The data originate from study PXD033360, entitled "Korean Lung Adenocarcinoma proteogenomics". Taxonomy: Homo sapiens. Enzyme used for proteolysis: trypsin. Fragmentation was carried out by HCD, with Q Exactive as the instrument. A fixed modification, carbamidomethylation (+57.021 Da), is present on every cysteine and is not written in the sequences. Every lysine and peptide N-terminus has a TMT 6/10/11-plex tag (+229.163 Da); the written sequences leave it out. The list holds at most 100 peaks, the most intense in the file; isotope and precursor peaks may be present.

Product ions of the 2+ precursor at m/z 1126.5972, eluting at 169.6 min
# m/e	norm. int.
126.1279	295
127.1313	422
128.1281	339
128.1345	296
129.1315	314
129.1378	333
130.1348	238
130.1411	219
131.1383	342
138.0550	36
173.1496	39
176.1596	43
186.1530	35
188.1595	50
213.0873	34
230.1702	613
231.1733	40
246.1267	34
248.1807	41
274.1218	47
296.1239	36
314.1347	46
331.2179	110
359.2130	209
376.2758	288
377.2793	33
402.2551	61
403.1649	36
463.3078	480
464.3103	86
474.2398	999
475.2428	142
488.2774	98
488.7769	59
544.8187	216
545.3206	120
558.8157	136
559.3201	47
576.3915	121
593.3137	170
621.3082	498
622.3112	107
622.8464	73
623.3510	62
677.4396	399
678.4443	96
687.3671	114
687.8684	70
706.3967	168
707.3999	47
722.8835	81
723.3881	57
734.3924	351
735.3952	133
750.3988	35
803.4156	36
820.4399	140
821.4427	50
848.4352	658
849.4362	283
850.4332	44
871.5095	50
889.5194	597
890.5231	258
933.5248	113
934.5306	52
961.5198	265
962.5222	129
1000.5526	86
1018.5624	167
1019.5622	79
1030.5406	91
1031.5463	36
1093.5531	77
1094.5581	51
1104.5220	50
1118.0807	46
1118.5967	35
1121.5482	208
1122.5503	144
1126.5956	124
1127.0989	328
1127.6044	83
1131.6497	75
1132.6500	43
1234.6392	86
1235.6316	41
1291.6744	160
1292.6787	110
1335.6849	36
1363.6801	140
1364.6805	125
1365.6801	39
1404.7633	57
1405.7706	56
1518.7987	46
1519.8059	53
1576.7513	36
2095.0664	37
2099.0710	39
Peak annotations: b2 = 474.2398 | b5 = 848.4352 | intact tag = 230.1702 | y6 = 889.5194 | b3 = 621.3082 | y2 = 463.3078 | reporter = 127.1313 | y4 = 677.4396 | b4 = 734.3924 | reporter = 131.1383 | reporter = 128.1281 | reporter = 129.1378 | precursor^2 13C = 1127.0989 | reporter = 129.1315 | reporter = 128.1345 | reporter = 126.1279 | y1 = 376.2758 | b5 13C = 849.4362 | b6 = 961.5198 | y6 13C = 890.5231 | reporter = 130.1348 | reporter = 130.1411 | b1 = 359.2130 | b7 = 1121.5482 | a3 = 593.3137 | a4 = 706.3967 | y7 = 1018.5624 | y9 = 1291.6744 | b7 13C = 1122.5503 | b2 13C = 475.2428 | a5 = 820.4399 | b9 = 1363.6801 | b4 13C = 735.3952 | b6 13C = 962.5222 | b9 13C = 1364.6805 | precursor^2 = 1126.5956 | y3 = 576.3915 | a6 = 933.5248 | y9 13C = 1292.6787 | a1 = 331.2179 | b3 13C = 622.3112 | y4 13C = 678.4443 | b8 = 1234.6392 | y2 13C = 464.3103 | y7-H2O = 1000.5526 | precursor^2 13C2 = 1127.6044 | y7 13C = 1019.5622 | a7 = 1093.5531 | y8 = 1131.6497 | y10 = 1404.7633 | y10 13C = 1405.7706 | y11 13C = 1519.8059 | a6 13C = 934.5306 | a7 13C = 1094.5581 | a5 13C = 821.4427 | b7-NH3 = 1104.5220 | y6-H2O = 871.5095 | int(IC) = 274.1218 | a4 13C = 707.3999 | precursor-NH3^2 = 1118.0807 | int(PDT) = 314.1347 | y11 = 1518.7987 | b5 13C2 = 850.4332 | y8 13C = 1132.6500 | intact tag 13C = 231.1733 | b9 13C2 = 1365.6801 | a9 = 1335.6849 | int(PDT-H2O) = 296.1239 | int(CIE) = 403.1649 | int(PD) = 213.0873 | int(IC-CO) = 246.1267 | y1 13C = 377.2793
Likeliest peptide: EDFLNICIEPDTISK
Probability: 99%
Competing matches: none found
PTMs: only the fixed ones; Elemental formula: C94[13C]8H164N20[15N]2O32S; Calculated mass: 2251.1812 Da; Share of listed intensity explained: 88%; Source protein: Acylglycerol kinase, mitochondrial (AGK, Q53H12); Location: 328-342; Species: Homo sapiens; Precursor neutral mass: 2251.180 Da